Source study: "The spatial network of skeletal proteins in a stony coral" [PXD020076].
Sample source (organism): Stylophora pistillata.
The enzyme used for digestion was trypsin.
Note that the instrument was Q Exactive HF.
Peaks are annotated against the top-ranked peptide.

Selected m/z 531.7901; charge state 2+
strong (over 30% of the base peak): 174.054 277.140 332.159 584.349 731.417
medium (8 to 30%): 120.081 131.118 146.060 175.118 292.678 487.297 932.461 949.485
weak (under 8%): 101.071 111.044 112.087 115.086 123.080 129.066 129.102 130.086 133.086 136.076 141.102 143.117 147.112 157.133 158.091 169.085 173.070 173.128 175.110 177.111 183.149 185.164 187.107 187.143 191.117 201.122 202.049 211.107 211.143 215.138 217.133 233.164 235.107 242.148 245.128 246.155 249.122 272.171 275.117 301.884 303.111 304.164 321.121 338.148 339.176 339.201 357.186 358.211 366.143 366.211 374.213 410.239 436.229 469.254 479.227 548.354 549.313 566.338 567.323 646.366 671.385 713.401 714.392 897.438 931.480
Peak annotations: Q immonium at 101.071 | R-NH3 immonium at 112.087 | F immonium at 120.081 | y(1)-NH3 at 158.091 | y(1) at 175.118 | internal PL-CO at 183.149 | internal PL at 211.143 | internal FP-CO at 217.133 | internal LQ at 242.148 | internal FP at 245.128 | y(2) at 246.155 | y(5)^2 at 292.678 | a(2) at 304.164 | b(2) at 332.159 | internal W[Dioxidation]F-CO at 338.148 | internal PLQ at 339.201 | y(3)-NH3 at 357.186 | internal FPL at 358.211 | internal W[Dioxidation]F at 366.143 | y(6)^2 at 366.211 | y(3) at 374.213 | internal PLQA at 410.239 | b(3) at 479.227 | y(4) at 487.297 | y(5)-NH3 at 567.323 | y(5) at 584.349 | y(6)-NH3 at 714.392 | y(6) at 731.417 | y(7)-NH3 at 932.461 | y(7) at 949.485
Best candidate: IW[Dioxidation]FPLQAR (0.90)
Modified residues: dioxidation on W2
Chemical formula: C51H75N13O12
Calculated mass: 1061.5658 Da
Matched intensity: 66%
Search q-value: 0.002
Species: Stylophora pistillata
Neutral mass: 1061.566 Da
Residues whose order the peaks leave open: none